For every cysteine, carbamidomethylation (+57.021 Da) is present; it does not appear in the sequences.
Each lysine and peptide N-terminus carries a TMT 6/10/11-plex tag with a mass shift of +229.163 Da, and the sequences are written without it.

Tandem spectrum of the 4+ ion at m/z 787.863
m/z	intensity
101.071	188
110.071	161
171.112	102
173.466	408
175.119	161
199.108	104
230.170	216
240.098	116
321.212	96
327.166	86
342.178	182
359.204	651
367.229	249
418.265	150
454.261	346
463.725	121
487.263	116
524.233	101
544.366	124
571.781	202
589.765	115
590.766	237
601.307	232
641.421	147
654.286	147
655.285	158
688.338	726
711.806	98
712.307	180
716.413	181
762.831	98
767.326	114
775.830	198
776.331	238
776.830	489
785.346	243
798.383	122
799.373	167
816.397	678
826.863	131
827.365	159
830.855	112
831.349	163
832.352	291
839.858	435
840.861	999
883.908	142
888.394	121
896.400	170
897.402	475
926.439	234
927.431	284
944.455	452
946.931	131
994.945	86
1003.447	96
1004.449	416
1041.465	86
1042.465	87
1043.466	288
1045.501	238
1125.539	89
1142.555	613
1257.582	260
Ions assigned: 175.119 -> y1 +R, 359.204 -> y3 +PS, 487.263 -> y4 +Q, 601.307 -> y5 +N, 688.338 -> y6 +S, 816.397 -> y7 +Q, 944.455 -> y8 +Q, 1045.501 -> y9 +T, 1142.555 -> y10 +P, 571.781 -> y10++, 1257.582 -> y11 +D, 367.229 -> b1 +H, 454.261 -> b2 +S, 798.383 -> b5 +PCS, 926.439 -> b6 +Q, 463.725 -> b6++, 1041.465 -> b7 +N[+0.9840], 589.765 -> b8++ +H, 654.286 -> b9++ +E, 775.830 -> b11++ +NE, 839.858 -> b12++ +Q, 896.400 -> b13++ +L, 1003.447 -> b15++ +VD, 342.178 -> y3-NH3, 799.373 -> y7-NH3, 927.431 -> y8-NH3, 1125.539 -> y10-NH3, 830.855 -> b12-H2O++, 831.349 -> b12-NH3++, 1043.466 -> b16-NH3++, 171.112 -> int PT-CO, 199.108 -> int PT, 327.166 -> int PTQ, 101.071 -> imm. Q, 110.071 -> imm. H, 230.170 -> cleaved tag, 776.331 -> b11++ 13C, 1042.465 -> b7 13C
Likeliest peptide: HSPCSQN[+0.9840]HENEQLVDPTQQSNQPSR selected as M+1 - 0.90
Modified residues: deamidation on N7 | Calculated mass: 3146.4275 Da | Explained intensity: 61% | Organism: Chaetomium thermophilum

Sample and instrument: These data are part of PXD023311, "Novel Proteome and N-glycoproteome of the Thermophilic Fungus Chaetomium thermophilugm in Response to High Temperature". Sample: Thermochaetoides thermophila. Sample conditions: strain: CGMCC 3.17990; material: mycelium; medium: CCM medium; time: 3 days growth; temperature: 30, 50 and 55 °C mixed in one TMT set; fraction: 4. Protease: trypsin. Setup: Q Exactive Plus, HCD.